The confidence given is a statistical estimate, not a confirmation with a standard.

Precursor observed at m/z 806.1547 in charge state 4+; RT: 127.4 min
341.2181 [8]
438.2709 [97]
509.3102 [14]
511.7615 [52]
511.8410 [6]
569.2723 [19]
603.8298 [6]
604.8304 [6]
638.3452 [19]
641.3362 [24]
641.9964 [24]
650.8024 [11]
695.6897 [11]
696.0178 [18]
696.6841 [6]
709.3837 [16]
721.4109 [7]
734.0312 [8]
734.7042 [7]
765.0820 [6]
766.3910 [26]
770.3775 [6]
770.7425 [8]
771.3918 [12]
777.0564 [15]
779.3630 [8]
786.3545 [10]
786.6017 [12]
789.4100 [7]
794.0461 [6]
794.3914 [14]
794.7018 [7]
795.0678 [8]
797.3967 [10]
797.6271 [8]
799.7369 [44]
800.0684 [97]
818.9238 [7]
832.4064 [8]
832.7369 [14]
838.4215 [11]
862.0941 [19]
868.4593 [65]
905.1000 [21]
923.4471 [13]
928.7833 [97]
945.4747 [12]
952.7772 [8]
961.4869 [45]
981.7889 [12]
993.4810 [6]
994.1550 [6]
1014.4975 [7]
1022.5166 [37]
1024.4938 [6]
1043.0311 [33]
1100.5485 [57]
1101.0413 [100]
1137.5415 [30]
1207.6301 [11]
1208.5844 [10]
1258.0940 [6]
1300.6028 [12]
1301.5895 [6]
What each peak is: 341.2181 = y3, 438.2709 = y4, 509.3102 = y5, 511.7615 = y10^2+, 569.2723 = y11^2+, 638.3452 = y6, 641.3362 = b16^3+, 650.8024 = y12^2+, 695.6897 = b17^3+, 696.0178 = b17^3+ isotope, 709.3837 = y7, 734.0312 = b18^3+, 766.3910 = b19^3+, 771.3918 = b7, 818.9238 = b14^2+, 838.4215 = y8, 862.0941 = b22^3+, 868.4593 = b15^2+, 905.1000 = b23^3+, 928.7833 = b24^3+, 961.4869 = b16^2+, 993.4810 = b26^3+, 1022.5166 = y10, 1043.0311 = b17^2+, 1100.5485 = b18^2+, 1101.0413 = b18^2+ isotope, 1137.5415 = y11, 1300.6028 = y12
Rank 1: RISVDEALQHPYINVWYDPSEAEAPPPK (confidence 99%)
Modified residues: none
Chemical formula: C147H217N37O45
Intensity explained: 66%
Backbone bonds with an ion: 14 of 27
Precursor neutral mass: 3220.590 Da
Order taken from the database: R1-A7, L8-N14, P27-K28

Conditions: The sample derives from Mus musculus. Synaptosomes/microsomes isolated by sucrose-gradient centrifugation, cross-linked with 1 mM DSSO, reduced, alkylated, Lys-C/trypsin digested, SCX fractionated; C18 reversed-phase LC on Orbitrap with CID-MS2-MS3-ETD-MS2 acquisition. Sample conditions: run type: fraction series; strain: C57BL/6; material: hippocampus; extract: synaptosome fraction; treatment: DSSO cross-linking; fraction: SCX fraction 18. The digest was prepared with trypsin. The fragmentation method was CID, and the measurements were made on LTQ Orbitrap Elite.